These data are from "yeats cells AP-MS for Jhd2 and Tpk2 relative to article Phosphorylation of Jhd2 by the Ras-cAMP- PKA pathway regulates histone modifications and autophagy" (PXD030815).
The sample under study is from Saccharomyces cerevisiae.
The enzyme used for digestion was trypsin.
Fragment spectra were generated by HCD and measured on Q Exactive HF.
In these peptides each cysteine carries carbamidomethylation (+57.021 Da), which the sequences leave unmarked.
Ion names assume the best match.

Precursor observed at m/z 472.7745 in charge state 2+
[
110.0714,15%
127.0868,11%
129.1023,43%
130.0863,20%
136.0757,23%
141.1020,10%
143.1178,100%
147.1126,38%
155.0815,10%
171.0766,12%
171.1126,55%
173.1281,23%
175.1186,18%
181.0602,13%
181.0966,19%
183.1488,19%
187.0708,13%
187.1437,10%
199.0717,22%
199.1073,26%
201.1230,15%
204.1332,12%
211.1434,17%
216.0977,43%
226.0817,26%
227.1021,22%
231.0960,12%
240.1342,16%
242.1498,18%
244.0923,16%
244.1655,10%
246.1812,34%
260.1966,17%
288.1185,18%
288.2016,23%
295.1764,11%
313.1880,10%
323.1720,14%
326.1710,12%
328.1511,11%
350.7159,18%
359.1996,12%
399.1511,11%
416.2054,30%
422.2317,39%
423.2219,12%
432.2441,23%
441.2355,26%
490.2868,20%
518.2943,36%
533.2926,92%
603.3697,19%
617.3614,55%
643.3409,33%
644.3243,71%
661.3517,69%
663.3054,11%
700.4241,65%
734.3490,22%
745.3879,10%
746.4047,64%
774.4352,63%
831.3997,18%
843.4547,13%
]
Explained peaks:
| m/z | ion |
|---|---|
| 147.11 | y1 |
| 246.18 | y2 |
| 432.24 | y4 |
| 533.29 | y5 |
| 661.35 | y6 |
| 774.44 | y7 |
| 171.11 | b2 |
| 129.10 | y1-H2O |
| 130.09 | y1-NH3 |
| 643.34 | y6-H2O |
| 644.32 | y6-NH3 |
| 143.12 | a2 |
| 288.12 | TGE internal |
Putative peptide: GLIQTGEVK
Estimated confidence: very high, 99%
Mods: none
Calculated mass: 943.5338 Da
Source protein: ATP-dependent 6-phosphofructokinase subunit alpha (PFK1, P16861)
Residues: 635-643
Organism: Saccharomyces cerevisiae